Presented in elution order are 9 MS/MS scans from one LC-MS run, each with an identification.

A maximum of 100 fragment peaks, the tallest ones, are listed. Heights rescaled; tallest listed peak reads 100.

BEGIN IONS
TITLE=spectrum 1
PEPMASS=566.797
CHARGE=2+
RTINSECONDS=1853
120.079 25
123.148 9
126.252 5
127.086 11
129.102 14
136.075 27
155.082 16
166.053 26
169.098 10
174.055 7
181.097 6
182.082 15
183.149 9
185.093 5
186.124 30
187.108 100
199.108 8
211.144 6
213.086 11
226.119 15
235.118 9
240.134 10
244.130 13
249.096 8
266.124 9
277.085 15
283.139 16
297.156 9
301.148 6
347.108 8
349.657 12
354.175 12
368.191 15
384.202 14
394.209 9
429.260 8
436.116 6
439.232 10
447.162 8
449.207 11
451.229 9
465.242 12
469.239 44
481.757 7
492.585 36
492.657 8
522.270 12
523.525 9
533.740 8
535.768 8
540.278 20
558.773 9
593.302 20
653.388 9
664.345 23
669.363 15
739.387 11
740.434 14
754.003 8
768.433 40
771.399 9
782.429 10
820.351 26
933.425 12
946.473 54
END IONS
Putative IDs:
  GPAPAAGAAPAGGPA, firm
Calculated monoisotopic mass: 1131.5673 Da | Matched intensity: 44% | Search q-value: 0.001 | Protein match: Large ribosomal subunit protein P1 (RPLP1, P05386) | Measured neutral mass: 1131.579 Da
Peak identities: y2 187.108 | y3 244.130 | y4 301.148 | y6 469.239 | y7 540.278 | y10 739.387 | b2 155.082 | b3 226.119 | b5 394.209 | b6 465.242 | b7 522.270 | b8 593.302 | b9 664.345 | b13 946.473 | y2-H2O 169.098 | y4-H2O 283.139 | a2 127.086 | APA internal 240.134 | PAAG internal 297.156 | PAAGA internal 368.191 | PAAGAA internal 439.232

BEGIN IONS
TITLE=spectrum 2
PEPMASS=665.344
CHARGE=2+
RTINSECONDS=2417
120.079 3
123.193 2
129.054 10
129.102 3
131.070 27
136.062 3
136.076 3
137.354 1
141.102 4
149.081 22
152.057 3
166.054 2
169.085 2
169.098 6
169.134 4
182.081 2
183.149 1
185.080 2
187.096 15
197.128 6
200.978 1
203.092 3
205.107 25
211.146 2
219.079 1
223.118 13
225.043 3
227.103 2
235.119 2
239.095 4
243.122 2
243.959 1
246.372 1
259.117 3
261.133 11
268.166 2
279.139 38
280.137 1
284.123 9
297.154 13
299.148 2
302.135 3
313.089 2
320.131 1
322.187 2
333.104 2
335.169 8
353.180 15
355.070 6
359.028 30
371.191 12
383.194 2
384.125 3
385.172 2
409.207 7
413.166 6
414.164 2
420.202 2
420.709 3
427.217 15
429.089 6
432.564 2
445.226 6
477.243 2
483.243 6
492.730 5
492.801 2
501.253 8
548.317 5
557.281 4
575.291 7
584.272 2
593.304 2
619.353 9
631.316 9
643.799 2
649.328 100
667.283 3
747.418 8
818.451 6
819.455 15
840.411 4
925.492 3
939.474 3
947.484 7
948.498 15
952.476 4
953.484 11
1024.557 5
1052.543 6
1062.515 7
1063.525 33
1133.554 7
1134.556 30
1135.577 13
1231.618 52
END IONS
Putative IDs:
  VPADEAQARIPY, good
Calculated monoisotopic mass: 1328.6725 Da | Matched intensity: 13% | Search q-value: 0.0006 | Protein match: 5'-3' exonuclease PLD3 (PLD3, Q8IV08) | Measured neutral mass: 1328.673 Da
Peak identities: y1 182.081 | y2 279.139 | y4 548.317 | y5 619.353 | y6 747.418 | y7 818.451 | y8 947.484 | y9 1062.515 | y10 1133.554 | b2 197.128 | b3 268.166 | b4 383.194 | a2 169.134 | imm(Y) 136.076

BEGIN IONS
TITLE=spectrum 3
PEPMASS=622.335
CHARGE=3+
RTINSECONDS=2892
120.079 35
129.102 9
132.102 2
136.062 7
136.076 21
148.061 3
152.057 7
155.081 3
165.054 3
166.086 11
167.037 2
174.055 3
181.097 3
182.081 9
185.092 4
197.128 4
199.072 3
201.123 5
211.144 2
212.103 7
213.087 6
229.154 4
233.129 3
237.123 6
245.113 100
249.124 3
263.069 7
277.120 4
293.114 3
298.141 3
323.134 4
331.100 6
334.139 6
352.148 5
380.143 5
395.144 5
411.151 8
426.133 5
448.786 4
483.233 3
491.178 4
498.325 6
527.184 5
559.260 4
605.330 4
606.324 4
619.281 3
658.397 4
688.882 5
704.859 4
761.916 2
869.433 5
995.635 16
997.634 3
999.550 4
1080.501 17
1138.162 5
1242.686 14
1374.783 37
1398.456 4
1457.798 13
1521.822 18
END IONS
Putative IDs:
  LRKGINTLVTYDM[Oxidation]VPE, good
Calculated monoisotopic mass: 1863.9764 Da | Matched intensity: 43% | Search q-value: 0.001 | Protein match: Cytochrome c oxidase subunit 5A, mitochondrial (COX5A, P20674) | Measured neutral mass: 1863.983 Da
Peak identities: y1 148.061 | y2 245.113 | b8 2+ 448.786 | b9 995.635 | b9 2+ 498.325 | b12 1374.783 | b13 1521.822 | TYD internal 380.143 | YDM[Oxidation] internal 426.133 | TYDM[Oxidation] internal 527.184 | imm(Y) 136.076

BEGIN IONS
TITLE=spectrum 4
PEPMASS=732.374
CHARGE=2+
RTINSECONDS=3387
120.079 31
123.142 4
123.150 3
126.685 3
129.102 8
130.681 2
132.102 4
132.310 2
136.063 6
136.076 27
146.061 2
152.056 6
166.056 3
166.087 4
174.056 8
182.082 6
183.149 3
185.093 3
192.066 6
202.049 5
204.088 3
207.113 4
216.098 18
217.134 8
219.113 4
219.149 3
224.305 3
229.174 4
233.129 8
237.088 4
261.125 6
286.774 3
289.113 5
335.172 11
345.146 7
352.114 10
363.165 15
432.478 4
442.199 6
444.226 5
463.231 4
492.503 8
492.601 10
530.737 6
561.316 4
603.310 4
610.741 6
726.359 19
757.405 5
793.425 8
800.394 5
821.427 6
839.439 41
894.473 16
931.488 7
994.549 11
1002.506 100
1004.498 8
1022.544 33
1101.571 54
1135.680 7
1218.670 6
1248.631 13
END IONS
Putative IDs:
  SGAFVYLRQPYY, firm
Calculated monoisotopic mass: 1462.7245 Da | Matched intensity: 67% | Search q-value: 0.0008 | Protein match: Tyrosine-protein phosphatase non-receptor type 6 (PTPN6, P29350) | Measured neutral mass: 1462.733 Da
Peak identities: y1 182.082 | y2 345.146 | y3 442.199 | y5 726.359 | y6 839.439 | y7 1002.506 | y8 1101.571 | y9 1248.631 | b3 216.098 | b4 363.165 | b8 894.473 | b9 1022.544 | b5-H2O 444.226 | a4 335.172 | a9 994.549 | AF internal 219.113 | PY-CO internal 233.129 | PY internal 261.125 | YLRQ internal 561.316 | imm(F) 120.079 | imm(Y) 136.076

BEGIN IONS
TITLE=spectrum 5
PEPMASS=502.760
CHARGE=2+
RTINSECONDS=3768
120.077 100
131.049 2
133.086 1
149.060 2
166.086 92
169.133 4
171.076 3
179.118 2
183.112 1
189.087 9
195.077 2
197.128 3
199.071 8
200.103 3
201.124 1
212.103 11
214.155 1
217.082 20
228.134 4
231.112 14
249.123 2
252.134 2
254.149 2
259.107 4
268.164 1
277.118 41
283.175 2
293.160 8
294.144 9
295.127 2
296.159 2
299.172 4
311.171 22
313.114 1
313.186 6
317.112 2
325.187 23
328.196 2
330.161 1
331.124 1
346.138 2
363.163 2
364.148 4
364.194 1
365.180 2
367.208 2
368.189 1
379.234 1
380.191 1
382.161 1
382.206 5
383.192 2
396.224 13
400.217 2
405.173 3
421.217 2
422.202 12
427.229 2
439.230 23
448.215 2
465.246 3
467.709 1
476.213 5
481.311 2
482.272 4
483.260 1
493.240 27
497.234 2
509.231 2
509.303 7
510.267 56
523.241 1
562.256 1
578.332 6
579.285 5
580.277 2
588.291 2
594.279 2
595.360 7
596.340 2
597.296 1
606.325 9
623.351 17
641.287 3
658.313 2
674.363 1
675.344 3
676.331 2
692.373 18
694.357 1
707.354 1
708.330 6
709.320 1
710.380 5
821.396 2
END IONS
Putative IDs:
  NPVQALSEF, firm
Calculated monoisotopic mass: 1003.4975 Da | Matched intensity: 67% | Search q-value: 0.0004 | Protein match: Catenin alpha-1 (CTNNA1, P35221) | Measured neutral mass: 1003.505 Da
Peak identities: y1 166.086 | y2 295.127 | y3 382.161 | b2 212.103 | b3 311.171 | b4 439.230 | b5 510.267 | b6 623.351 | b7 710.380 | y2-H2O 277.118 | y3-H2O 364.148 | y6-H2O 676.331 | b2-NH3 195.077 | b3-H2O 293.160 | b3-NH3 294.144 | b4-H2O 421.217 | b4-NH3 422.202 | b5-NH3 493.240 | b6-NH3 606.325 | b7-H2O 692.373 | a3 283.175 | a5 482.272 | a6 595.360 | PV-CO internal 169.133 | LS-H2O internal 183.112 | SE-CO internal 189.087 | PV internal 197.128 | SE-H2O internal 199.071 | QA internal 200.103 | LS internal 201.124 | SE internal 217.082 | VQ internal 228.134 | VQA internal 299.172 | QAL internal 313.186 | PVQ internal 325.187 | PVQA internal 396.224 | QALS internal 400.217 | PVQALS internal 596.340

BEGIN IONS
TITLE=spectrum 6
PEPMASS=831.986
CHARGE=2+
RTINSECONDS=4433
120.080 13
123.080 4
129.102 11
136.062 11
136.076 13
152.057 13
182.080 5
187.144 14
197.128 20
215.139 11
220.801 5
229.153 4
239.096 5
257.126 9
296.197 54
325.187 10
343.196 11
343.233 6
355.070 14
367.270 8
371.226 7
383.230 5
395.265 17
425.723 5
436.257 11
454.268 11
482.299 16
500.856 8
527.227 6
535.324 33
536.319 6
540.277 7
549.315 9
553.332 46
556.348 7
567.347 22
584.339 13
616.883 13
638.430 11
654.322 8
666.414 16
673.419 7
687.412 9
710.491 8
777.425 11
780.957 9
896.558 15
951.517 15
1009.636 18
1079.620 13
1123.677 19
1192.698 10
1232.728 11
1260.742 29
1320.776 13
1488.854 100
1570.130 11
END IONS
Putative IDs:
  TLQQLKALLNHLDVG, firm
Calculated monoisotopic mass: 1661.9465 Da | Matched intensity: 49% | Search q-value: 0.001 | Protein match: Metal cation symporter ZIP14 (SLC39A14, Q15043) | Measured neutral mass: 1661.957 Da
Peak identities: y5 540.277 | y6 654.322 | y9 951.517 | y10 1079.620 | y11 1192.698 | y12 1320.776 | b2 215.139 | b3 343.196 | b5 584.339 | b8 896.558 | b9 1009.636 | b10 1123.677 | b11 1260.742 | b12 2+ 687.412 | b13 1488.854 | b2-H2O 197.128 | b3-H2O 325.187 | b7-H2O 2+ 383.230 | b10-H2O 2+ 553.332 | a2 187.144 | a5 556.348 | QQ internal 257.126

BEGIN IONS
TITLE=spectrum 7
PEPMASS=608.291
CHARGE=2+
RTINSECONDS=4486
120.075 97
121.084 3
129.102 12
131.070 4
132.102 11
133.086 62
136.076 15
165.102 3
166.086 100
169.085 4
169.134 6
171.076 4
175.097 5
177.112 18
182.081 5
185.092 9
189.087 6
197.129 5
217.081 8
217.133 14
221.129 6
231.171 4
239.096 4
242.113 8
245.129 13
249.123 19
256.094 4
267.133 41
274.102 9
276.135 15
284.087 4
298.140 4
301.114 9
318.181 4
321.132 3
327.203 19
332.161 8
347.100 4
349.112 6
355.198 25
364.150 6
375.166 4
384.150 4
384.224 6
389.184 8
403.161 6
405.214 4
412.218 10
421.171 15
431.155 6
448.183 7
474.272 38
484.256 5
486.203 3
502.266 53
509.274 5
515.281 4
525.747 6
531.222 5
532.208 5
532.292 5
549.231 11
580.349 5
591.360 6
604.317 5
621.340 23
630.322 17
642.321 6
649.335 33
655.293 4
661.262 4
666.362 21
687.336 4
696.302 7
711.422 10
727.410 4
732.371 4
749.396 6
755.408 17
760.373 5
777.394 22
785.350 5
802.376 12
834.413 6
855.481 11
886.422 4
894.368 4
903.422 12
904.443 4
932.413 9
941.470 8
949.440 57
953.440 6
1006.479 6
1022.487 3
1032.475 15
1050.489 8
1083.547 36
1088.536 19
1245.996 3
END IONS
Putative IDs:
  FPSGLFQGDTF, good
Calculated monoisotopic mass: 1214.5608 Da | Matched intensity: 49% | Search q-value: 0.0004 | Protein match: E3 ubiquitin-protein ligase CBL (CBL, P22681) | Measured neutral mass: 1214.567 Da
Peak identities: y1 166.086 | y2 267.133 | b2 245.129 | b3 332.161 | b4 389.184 | b5 502.266 | b6 649.335 | b7 777.394 | b8 834.413 | b9 949.440 | b10 1050.489 | y2-H2O 249.123 | y3-H2O 364.150 | y4-H2O 421.171 | y5-H2O 549.231 | y6-H2O 696.302 | y9-H2O 953.440 | b5-H2O 484.256 | b7-NH3 760.373 | b9-NH3 932.413 | b10-H2O 1032.475 | a2 217.133 | a5 474.272 | a6 621.340 | a7 749.396 | PSG internal 242.113 | GDT-H2O internal 256.094 | GDT internal 274.102 | QGD internal 301.114 | GLF internal 318.181 | PSGL internal 355.198 | SGLF internal 405.214 | FQGD internal 448.183 | PSGLFQ internal 630.322

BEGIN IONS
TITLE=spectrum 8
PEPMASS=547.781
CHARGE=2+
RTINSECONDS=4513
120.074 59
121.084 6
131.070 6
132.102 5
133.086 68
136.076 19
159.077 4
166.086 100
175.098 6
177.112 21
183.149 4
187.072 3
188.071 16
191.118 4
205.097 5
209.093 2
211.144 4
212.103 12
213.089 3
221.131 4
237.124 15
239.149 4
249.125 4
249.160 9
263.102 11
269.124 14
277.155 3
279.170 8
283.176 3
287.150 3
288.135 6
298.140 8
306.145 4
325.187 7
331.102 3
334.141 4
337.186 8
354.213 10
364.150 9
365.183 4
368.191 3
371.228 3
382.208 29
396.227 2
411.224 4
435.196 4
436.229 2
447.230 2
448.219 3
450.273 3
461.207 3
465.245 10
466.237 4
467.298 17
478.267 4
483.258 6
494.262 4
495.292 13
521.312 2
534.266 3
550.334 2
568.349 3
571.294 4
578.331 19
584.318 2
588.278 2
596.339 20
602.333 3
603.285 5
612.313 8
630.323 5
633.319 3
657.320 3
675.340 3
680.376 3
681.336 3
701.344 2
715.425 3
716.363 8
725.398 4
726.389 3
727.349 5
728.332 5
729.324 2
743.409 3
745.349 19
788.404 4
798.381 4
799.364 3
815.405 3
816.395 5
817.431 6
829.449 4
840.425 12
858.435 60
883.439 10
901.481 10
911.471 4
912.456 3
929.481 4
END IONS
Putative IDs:
  LPNGLTFDAF, firm
Calculated monoisotopic mass: 1093.5444 Da | Matched intensity: 43% | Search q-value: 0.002 | Protein match: Nidogen-1 (NID1, P14543) | Measured neutral mass: 1093.547 Da
Peak identities: y1 166.086 | y2 237.124 | b2 211.144 | b3 325.187 | b4 382.208 | b5 495.292 | b6 596.339 | b7 743.409 | b8 858.435 | b9 929.481 | y3-H2O 334.141 | b4-NH3 365.183 | b5-NH3 478.267 | b6-H2O 578.331 | b7-H2O 725.398 | b8-H2O 840.425 | a2 183.149 | a4 354.213 | a5 467.298 | a6 568.349 | a9 901.481 | PNG internal 269.124 | TFD internal 364.150 | PNGLT internal 483.258 | PNGLTF internal 630.323

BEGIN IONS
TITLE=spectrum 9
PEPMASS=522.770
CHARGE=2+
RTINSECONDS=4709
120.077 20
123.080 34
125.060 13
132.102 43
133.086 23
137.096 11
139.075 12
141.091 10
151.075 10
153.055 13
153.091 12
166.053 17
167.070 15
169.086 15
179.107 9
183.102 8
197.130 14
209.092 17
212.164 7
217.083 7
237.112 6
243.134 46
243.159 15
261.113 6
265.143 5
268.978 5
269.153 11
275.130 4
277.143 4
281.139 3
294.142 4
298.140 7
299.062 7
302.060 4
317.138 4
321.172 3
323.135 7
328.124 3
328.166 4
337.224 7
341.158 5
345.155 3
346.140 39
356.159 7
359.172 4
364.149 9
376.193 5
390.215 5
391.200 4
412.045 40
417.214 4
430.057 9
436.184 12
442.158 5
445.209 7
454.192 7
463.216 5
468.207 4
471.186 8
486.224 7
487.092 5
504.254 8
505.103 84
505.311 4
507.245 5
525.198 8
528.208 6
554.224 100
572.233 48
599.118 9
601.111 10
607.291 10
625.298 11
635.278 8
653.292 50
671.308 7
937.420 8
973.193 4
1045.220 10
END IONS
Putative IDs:
  [Gln->pyro-Glu]-QPFDTVLEL, firm
Calculated monoisotopic mass: 1043.5175 Da | Matched intensity: 37% | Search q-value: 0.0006 | Protein match: DNA-binding protein RFX7 (RFX7, Q2KHR2) | Measured neutral mass: 1043.525 Da
Peak identities: y1 132.102 | b2 209.092 | b3 356.159 | b4 471.186 | b5 572.233 | b6 671.308 | y2-H2O 243.134 | b5-H2O 554.224 | b6-H2O 653.292 | a3 328.166 | FDT-H2O internal 346.140 | FDT internal 364.149 | FDTV internal 463.216

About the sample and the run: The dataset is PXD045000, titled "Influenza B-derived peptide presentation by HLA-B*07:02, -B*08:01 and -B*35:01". The biological material was derived from Homo sapiens. The study identifies influenza B virus peptides presented by HLA-B*07:02, -B*08:01 and -B*35:01, using C1R B-lymphoblastoid cells transfected with each allele, infected with influenza B or left uninfected, and profiling HLA class I immunopeptidomes. This deposit holds the uninfected C1R.B*07:02 and C1R.B*35:01 samples, each split into 9 peptide fraction pools. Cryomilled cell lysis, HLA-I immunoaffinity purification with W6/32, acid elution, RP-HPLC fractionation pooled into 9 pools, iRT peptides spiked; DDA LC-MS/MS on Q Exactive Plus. The sample: strain: C1R.B*35:01; material: B-lymphoblastoid cells; genotype: transfected with HLA-B*35:01; treatment: uninfected; extract: HLA class I peptides immunopurified with W6/32 antibody; fraction: pool 5. Data were acquired on peptides that had not been treated with a protease.